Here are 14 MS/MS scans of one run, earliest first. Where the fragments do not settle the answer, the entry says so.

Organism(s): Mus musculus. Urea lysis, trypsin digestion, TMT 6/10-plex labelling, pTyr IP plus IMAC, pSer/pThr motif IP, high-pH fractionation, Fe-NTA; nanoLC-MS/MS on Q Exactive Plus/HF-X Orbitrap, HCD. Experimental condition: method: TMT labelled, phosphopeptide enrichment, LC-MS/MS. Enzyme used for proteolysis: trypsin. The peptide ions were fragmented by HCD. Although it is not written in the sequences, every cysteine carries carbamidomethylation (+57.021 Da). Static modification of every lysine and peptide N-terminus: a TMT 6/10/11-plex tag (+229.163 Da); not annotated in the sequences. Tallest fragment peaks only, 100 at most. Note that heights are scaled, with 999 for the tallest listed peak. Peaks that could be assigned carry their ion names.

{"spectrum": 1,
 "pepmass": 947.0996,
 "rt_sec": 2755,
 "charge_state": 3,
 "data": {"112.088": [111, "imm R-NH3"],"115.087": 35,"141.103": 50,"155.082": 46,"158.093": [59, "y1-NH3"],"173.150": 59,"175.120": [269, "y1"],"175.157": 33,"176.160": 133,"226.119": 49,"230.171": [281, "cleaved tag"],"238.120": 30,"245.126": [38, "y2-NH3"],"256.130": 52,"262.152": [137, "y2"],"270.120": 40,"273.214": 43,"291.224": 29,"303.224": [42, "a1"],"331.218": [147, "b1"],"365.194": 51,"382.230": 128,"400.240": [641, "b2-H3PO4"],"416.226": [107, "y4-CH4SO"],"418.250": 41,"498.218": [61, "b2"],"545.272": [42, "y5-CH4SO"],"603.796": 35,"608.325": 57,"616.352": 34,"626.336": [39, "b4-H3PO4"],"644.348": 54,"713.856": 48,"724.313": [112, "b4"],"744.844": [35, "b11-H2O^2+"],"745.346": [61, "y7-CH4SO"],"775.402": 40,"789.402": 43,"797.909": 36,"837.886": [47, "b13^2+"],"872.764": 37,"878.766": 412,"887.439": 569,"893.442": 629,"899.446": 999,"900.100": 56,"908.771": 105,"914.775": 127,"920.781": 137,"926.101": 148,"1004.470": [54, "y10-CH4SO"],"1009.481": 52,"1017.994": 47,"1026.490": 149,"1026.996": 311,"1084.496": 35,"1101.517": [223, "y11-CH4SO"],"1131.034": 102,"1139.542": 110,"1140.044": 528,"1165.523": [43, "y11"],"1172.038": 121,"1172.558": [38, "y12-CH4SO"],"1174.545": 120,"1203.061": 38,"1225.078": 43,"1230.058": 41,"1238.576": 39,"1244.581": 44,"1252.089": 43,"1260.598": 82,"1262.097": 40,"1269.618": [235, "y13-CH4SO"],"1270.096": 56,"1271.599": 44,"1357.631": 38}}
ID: TS[Phospho]PEPQRENASPAPGTTAEEAM[Oxidation]SR
ID confidence: 0.35
Alternative assignments: TSPEPQRENAS[Phospho]PAPGTTAEEAM[Oxidation]SR, 0.30; TSPEPQRENASPAPGTT[Phospho]AEEAM[Oxidation]SR, 0.10; TSPEPQRENASPAPGT[Phospho]TAEEAM[Oxidation]SR, 0.10
Protein's organism: Mus musculus

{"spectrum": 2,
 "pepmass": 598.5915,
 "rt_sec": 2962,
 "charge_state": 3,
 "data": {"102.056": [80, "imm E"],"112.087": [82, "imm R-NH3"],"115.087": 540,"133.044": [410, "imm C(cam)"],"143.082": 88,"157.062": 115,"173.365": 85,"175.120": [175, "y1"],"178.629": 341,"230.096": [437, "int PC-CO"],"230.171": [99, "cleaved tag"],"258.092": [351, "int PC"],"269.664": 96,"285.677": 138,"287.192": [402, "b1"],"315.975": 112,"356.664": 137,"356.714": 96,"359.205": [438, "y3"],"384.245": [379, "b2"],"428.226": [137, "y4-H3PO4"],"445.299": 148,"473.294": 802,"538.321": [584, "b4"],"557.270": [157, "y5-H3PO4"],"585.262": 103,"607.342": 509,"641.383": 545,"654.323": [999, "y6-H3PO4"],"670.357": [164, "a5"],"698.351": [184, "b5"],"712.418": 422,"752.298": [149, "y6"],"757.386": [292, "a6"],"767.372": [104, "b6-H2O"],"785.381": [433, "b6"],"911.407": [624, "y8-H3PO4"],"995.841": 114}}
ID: GPPGCSPCPES[Phospho]PSR
ID confidence: 0.98
Alternative assignments: none close
Modifications: phosphorylation on S11
Monoisotopic mass: 1792.7477 Da
Intensity explained: 60%
Bond coverage: 8 of 13
Protein's organism: Mus musculus

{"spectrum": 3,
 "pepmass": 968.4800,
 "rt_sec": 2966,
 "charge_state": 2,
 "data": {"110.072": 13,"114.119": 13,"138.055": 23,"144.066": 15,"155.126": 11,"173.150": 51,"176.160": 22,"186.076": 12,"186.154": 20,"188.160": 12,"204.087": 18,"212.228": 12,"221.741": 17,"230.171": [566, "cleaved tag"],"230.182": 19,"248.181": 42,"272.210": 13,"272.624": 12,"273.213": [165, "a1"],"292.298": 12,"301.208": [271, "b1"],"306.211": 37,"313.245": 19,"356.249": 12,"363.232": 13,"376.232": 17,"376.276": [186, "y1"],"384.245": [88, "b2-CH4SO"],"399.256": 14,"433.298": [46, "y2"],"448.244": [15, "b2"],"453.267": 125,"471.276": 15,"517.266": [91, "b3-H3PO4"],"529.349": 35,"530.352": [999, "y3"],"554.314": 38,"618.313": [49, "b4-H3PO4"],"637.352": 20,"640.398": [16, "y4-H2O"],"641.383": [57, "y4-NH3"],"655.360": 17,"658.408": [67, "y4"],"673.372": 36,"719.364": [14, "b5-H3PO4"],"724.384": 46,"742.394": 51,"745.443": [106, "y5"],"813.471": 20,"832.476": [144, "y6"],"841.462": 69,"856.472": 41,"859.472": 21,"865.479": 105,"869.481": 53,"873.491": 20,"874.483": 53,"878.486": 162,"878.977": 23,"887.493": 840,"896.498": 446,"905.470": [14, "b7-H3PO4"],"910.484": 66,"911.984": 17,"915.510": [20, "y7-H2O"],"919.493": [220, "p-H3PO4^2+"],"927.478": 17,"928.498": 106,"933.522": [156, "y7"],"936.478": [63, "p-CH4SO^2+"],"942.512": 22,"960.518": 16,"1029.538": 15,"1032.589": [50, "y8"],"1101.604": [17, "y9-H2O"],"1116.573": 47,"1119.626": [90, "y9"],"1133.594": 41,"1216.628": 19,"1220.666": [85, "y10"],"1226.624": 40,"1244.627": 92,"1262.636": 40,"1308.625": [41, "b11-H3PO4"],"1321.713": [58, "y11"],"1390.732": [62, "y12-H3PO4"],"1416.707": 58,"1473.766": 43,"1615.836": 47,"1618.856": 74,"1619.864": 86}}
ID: AM[Oxidation]S[Phospho]TTSVTSSQPGK
ID confidence: 0.95
Alternative assignments: none close
Modifications: oxidation on M2 and phosphorylation on S3
Monoisotopic mass: 1934.9426 Da
Intensity explained: 52%
Bond coverage: 13 of 13
Protein's organism: Mus musculus

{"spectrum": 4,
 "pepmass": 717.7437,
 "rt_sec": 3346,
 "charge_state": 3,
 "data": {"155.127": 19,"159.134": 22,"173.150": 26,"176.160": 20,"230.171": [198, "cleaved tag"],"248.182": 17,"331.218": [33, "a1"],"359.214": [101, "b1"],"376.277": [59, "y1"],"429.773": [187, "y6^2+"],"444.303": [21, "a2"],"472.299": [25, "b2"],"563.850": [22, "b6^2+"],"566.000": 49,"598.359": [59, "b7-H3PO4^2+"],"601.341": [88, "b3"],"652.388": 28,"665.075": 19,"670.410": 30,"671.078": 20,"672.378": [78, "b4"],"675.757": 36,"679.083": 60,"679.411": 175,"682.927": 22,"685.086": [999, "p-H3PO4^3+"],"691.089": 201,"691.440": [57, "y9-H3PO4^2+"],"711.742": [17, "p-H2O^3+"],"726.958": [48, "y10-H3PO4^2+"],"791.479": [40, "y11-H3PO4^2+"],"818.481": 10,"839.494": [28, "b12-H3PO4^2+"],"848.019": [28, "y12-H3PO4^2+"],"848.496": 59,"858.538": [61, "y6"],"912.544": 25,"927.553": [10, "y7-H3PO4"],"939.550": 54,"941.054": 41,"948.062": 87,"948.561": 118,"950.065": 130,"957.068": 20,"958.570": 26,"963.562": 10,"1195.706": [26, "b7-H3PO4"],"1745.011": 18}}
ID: EIEAPKS[Phospho]PGTARK
ID confidence: 0.99
Alternative assignments: none close
Modifications: phosphorylation on S7
Monoisotopic mass: 2150.2069 Da
Intensity explained: 62%
Bond coverage: 7 of 12
Protein's organism: Mus musculus

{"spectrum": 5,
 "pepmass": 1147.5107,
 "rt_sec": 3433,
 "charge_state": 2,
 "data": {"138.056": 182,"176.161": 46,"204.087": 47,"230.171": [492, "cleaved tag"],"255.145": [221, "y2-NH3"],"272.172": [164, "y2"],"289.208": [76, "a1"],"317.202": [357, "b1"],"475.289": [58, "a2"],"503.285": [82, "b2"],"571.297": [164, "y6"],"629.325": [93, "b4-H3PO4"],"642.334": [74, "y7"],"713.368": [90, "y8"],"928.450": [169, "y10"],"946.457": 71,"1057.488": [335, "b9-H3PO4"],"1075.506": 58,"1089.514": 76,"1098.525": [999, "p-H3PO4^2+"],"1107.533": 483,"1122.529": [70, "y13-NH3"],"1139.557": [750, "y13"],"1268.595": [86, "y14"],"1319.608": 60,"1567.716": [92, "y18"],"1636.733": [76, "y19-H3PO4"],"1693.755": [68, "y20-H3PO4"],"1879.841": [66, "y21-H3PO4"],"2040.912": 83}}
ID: SWGS[Phospho]GGGQEPGGSQAAGGGQPR
ID confidence: 0.99
Alternative assignments: none close
Modifications: phosphorylation on S4
Monoisotopic mass: 2293.0076 Da
Intensity explained: 81%
Bond coverage: 10 of 21
Protein's organism: Mus musculus

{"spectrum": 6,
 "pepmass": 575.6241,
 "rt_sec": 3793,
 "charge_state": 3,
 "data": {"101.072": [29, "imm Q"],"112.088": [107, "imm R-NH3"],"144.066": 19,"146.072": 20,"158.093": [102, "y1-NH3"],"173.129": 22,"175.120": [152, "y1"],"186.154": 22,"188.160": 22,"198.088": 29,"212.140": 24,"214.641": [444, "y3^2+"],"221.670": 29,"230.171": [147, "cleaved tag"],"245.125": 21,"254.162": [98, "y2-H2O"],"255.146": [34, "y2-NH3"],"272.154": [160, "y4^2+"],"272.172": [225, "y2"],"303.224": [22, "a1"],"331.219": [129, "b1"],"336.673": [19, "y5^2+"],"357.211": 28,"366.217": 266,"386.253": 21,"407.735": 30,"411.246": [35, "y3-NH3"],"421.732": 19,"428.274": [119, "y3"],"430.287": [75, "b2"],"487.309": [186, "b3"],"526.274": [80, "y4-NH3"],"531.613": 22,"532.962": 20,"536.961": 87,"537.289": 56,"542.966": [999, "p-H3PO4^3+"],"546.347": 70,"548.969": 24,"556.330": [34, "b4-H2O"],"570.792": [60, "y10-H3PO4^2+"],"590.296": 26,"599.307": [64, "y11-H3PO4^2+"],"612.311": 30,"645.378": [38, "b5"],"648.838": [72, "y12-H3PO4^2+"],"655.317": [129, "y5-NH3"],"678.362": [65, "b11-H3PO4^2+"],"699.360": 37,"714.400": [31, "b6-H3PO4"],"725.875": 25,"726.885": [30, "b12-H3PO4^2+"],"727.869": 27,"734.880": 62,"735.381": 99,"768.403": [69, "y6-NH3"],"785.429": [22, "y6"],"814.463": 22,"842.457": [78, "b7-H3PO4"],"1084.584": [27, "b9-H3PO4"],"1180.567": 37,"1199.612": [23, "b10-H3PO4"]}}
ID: TVGSAS[Phospho]QLEDRPR
ID confidence: 0.95
Alternative assignments: none close
Modifications: phosphorylation on S6
Monoisotopic mass: 1723.8457 Da
Intensity explained: 76%
Bond coverage: 10 of 12
Protein's organism: Mus musculus

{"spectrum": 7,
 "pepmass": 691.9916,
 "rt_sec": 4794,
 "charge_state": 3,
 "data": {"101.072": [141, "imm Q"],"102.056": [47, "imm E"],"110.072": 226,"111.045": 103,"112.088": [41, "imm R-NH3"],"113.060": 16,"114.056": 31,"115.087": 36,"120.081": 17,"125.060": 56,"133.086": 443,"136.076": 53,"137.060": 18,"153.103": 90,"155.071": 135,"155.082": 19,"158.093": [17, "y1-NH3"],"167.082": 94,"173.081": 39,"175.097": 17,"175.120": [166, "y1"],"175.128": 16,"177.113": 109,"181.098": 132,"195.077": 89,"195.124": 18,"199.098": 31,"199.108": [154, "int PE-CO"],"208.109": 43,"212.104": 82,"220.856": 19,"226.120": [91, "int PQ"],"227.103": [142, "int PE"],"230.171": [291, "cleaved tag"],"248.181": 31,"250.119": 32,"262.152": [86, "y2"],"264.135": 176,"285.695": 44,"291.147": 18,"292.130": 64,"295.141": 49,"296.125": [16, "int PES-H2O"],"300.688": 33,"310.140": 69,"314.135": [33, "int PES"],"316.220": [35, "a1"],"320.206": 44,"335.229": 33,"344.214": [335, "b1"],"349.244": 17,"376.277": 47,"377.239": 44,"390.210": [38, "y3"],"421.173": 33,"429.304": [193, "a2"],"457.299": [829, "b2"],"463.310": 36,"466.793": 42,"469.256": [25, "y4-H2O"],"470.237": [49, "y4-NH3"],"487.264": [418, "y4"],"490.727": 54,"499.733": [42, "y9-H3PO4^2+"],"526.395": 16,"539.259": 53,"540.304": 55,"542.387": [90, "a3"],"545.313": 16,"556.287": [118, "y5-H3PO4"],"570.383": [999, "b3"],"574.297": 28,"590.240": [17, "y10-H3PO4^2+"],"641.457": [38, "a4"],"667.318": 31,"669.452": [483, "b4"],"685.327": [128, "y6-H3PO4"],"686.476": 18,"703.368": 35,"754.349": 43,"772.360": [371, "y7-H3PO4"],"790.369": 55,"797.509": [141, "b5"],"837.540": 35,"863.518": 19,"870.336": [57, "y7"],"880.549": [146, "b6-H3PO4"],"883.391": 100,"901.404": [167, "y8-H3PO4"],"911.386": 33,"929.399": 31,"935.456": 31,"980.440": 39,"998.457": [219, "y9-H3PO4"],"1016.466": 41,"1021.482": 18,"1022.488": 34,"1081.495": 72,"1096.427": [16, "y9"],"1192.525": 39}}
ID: NILVQT[Phospho]PESES[Phospho]PQSR
ID confidence: 0.90
Alternative assignments: NILVQT[Phospho]PES[Phospho]ESPQSR, 0.05
Modifications: phosphorylation on T6 and phosphorylation on S11
Monoisotopic mass: 2072.9384 Da
Intensity explained: 63%
Bond coverage: 11 of 14
Protein's organism: Mus musculus

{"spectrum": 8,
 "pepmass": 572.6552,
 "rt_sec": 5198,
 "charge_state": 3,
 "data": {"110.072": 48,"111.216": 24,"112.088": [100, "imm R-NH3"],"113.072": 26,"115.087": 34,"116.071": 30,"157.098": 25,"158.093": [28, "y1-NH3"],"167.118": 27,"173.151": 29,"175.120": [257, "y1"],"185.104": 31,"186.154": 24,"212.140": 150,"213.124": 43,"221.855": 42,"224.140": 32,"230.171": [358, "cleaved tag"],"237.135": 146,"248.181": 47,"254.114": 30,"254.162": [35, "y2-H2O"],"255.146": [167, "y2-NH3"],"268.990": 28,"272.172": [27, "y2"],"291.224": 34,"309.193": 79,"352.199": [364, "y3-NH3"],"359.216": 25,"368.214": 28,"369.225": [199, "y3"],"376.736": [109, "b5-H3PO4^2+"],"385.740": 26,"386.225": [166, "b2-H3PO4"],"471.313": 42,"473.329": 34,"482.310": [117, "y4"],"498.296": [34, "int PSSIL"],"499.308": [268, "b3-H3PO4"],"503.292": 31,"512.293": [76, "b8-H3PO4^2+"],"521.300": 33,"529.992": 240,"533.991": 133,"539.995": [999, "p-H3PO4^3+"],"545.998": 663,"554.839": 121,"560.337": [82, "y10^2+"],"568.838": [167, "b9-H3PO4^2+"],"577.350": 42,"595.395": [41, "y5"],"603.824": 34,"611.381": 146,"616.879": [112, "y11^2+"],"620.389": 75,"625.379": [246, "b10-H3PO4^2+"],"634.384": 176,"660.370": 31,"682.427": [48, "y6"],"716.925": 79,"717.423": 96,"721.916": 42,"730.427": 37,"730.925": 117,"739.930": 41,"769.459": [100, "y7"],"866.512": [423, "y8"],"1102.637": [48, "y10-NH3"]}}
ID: SS[Phospho]LPRPSSILPPR
ID confidence: 0.50
Alternative assignments: S[Phospho]SLPRPSSILPPR, 0.45
Protein's organism: Mus musculus

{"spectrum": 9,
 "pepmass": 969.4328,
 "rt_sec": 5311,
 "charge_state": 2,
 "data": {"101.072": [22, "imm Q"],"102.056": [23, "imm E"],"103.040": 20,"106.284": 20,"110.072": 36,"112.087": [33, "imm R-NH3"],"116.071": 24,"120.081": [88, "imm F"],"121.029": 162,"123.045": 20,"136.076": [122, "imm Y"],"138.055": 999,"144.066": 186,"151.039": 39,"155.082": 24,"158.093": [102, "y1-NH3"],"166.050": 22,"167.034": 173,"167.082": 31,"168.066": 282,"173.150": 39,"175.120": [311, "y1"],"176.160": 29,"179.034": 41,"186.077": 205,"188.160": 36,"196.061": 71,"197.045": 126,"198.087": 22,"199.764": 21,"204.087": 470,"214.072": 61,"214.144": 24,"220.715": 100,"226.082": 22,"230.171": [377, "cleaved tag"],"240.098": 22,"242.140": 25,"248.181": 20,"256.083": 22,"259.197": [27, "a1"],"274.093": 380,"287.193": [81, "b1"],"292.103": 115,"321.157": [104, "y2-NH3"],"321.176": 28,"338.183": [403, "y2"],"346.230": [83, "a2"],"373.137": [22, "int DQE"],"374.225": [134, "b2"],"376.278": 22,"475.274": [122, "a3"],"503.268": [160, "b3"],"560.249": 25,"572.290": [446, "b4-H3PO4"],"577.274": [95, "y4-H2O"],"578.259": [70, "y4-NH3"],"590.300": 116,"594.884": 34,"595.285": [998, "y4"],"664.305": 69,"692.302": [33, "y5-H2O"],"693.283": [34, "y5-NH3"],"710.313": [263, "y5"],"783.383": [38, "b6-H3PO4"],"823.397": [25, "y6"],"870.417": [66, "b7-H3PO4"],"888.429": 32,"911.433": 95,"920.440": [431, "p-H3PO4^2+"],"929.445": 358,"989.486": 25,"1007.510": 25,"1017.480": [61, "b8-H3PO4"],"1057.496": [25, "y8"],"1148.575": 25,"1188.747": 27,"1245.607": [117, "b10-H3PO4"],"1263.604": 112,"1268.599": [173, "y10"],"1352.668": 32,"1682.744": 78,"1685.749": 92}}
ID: GSES[Phospho]PNSFLDQEYR
ID confidence: 0.99
Alternative assignments: none close
Modifications: phosphorylation on S4
Monoisotopic mass: 1936.8407 Da
Intensity explained: 50%
Bond coverage: 10 of 13
Protein's organism: Mus musculus

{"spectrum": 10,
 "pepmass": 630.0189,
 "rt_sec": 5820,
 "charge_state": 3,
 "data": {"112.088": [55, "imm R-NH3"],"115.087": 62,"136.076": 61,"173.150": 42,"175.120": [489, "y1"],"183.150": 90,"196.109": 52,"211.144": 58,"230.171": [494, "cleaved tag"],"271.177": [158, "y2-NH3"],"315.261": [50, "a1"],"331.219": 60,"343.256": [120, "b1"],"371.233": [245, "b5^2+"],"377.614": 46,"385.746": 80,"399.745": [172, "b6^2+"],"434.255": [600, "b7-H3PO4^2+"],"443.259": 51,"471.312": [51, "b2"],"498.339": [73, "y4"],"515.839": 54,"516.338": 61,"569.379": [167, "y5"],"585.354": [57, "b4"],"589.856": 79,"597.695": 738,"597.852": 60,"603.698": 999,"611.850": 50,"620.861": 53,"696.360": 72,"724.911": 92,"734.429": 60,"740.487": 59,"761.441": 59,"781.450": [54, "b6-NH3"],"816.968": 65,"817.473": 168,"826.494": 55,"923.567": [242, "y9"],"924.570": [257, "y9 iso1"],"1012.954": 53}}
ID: IQGGRGS[Phospho]PSGLAPILR
ID confidence: 0.99
Alternative assignments: none close
Modifications: phosphorylation on S7
Monoisotopic mass: 1887.0294 Da
Intensity explained: 49%
Bond coverage: 9 of 15
Protein's organism: Mus musculus

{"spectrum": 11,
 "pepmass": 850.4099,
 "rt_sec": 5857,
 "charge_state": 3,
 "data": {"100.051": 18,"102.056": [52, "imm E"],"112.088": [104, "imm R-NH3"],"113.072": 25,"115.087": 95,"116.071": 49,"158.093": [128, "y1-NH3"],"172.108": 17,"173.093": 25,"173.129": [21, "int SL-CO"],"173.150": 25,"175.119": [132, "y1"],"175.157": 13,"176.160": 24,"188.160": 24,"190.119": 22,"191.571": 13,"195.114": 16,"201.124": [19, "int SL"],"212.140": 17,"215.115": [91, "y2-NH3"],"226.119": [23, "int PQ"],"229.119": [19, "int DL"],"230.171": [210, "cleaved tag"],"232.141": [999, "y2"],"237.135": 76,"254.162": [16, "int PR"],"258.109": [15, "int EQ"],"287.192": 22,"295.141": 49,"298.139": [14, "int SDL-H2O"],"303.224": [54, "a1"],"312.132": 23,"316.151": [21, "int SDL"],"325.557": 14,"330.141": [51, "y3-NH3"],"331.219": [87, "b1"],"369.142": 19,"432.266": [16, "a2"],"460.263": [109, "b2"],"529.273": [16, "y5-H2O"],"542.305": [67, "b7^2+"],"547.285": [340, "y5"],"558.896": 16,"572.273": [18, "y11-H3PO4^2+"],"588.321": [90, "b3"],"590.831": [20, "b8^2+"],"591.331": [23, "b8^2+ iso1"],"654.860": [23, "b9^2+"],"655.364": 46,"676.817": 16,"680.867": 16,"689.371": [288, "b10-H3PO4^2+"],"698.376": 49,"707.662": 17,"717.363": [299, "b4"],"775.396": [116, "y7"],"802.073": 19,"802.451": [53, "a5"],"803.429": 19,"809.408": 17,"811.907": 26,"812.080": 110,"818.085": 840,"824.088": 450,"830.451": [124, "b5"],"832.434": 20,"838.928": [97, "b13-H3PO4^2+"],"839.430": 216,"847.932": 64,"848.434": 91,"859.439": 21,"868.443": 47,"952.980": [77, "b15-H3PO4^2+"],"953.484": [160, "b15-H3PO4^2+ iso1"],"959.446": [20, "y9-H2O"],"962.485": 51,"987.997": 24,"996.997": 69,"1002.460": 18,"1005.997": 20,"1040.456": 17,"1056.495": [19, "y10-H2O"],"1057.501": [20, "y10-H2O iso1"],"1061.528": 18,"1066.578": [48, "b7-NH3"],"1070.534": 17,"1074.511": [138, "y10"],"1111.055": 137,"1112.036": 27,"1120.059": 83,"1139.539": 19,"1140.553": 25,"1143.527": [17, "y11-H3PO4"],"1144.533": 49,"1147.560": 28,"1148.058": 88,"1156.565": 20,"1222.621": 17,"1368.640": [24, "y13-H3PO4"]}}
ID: TEQELPRPQS[Phospho]PSDLDSLDGR
ID confidence: 0.98
Alternative assignments: none close
Modifications: phosphorylation on S10
Monoisotopic mass: 2548.2009 Da
Intensity explained: 56%
Bond coverage: 13 of 19
Protein's organism: Mus musculus

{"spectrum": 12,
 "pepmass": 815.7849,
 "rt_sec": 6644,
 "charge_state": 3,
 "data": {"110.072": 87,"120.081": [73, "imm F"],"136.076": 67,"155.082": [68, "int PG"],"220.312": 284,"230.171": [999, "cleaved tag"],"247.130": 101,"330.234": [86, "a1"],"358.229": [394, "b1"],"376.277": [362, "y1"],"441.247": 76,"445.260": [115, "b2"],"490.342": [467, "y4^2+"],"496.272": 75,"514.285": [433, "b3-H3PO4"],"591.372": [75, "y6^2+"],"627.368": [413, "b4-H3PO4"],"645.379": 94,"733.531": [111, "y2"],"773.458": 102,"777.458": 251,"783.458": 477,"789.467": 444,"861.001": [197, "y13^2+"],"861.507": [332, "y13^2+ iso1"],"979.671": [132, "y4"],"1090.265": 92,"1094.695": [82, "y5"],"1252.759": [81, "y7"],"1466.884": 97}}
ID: QSS[Phospho]LPGTGGVASDFVKK
ID confidence: 0.90
Alternative assignments: none close
Modifications: phosphorylation on S3
Monoisotopic mass: 2444.3285 Da
Intensity explained: 66%
Bond coverage: 9 of 16
Protein's organism: Mus musculus

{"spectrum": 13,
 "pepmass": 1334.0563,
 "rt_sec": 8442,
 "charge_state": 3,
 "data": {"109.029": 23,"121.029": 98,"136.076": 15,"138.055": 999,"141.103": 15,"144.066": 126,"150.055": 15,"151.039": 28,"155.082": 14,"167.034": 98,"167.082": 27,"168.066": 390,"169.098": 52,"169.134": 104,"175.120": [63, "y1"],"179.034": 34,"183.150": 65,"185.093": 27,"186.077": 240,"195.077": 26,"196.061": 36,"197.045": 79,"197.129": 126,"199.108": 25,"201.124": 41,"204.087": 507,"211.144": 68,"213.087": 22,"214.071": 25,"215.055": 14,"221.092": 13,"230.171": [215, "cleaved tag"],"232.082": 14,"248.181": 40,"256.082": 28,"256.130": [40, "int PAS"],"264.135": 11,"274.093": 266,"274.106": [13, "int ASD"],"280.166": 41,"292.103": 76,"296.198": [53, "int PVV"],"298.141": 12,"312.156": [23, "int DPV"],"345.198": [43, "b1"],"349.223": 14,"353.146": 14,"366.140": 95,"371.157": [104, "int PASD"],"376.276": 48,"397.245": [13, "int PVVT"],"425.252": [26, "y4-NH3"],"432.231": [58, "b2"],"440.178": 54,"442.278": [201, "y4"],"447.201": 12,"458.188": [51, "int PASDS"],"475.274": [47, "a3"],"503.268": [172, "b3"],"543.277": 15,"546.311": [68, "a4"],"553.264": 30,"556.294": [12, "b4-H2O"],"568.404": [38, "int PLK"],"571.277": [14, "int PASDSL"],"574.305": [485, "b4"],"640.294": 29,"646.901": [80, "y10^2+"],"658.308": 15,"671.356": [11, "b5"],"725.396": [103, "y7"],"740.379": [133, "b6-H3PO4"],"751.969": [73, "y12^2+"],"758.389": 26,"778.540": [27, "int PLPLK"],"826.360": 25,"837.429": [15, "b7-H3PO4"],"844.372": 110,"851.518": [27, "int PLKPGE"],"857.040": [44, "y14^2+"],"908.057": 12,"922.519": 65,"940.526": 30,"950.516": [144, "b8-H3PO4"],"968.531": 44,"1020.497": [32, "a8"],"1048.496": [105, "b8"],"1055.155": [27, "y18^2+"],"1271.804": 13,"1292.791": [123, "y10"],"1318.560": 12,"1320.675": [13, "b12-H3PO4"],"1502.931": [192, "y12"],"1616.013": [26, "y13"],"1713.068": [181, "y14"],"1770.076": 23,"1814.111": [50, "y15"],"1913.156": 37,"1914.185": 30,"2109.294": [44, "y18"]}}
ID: DSAAPS[Phospho]PIPASDSLSADPVVTPLPLPLKPGEPGLR
ID confidence: 0.80
Alternative assignments: DSAAPSPIPAS[Phospho]DSLSADPVVTPLPLPLKPGEPGLR, 0.10; DSAAPSPIPASDS[Phospho]LSADPVVTPLPLPLKPGEPGLR, 0.05
Protein's organism: Mus musculus

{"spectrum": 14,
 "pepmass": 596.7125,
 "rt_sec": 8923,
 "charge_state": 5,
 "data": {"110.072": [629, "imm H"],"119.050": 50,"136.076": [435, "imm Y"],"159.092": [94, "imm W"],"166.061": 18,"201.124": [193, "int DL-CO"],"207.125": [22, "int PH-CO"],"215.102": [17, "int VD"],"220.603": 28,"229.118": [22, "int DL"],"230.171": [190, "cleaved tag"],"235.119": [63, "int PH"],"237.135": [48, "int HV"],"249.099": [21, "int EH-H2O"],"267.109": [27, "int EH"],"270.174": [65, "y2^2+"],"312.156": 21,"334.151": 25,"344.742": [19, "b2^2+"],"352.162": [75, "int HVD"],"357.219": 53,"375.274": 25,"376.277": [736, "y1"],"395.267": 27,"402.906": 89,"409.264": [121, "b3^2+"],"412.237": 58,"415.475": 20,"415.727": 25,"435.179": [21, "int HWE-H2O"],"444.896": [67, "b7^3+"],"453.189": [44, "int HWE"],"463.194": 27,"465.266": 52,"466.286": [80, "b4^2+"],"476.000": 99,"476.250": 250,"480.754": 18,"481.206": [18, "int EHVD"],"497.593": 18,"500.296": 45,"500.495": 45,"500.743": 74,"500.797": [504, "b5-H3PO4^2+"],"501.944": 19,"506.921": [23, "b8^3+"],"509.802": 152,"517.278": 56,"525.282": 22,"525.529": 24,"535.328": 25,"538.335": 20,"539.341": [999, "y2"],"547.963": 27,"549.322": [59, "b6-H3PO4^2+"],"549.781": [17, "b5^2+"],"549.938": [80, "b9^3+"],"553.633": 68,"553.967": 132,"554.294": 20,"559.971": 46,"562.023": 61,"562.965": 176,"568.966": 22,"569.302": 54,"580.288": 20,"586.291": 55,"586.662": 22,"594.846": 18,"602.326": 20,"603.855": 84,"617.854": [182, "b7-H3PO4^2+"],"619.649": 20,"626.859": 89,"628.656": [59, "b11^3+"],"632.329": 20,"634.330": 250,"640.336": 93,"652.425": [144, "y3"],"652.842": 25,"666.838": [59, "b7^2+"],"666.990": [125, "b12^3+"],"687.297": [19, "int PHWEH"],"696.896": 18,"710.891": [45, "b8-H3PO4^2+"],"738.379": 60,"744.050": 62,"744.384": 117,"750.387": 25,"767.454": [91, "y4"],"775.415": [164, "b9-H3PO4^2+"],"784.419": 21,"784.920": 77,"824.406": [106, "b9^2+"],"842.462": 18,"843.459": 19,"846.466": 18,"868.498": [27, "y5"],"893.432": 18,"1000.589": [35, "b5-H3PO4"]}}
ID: TKENS[Phospho]PHWEHVDLTDIYK
ID confidence: 0.99
Alternative assignments: none close
Modifications: phosphorylation on S5
Monoisotopic mass: 2978.5148 Da
Intensity explained: 65%
Bond coverage: 14 of 17
Protein's organism: Mus musculus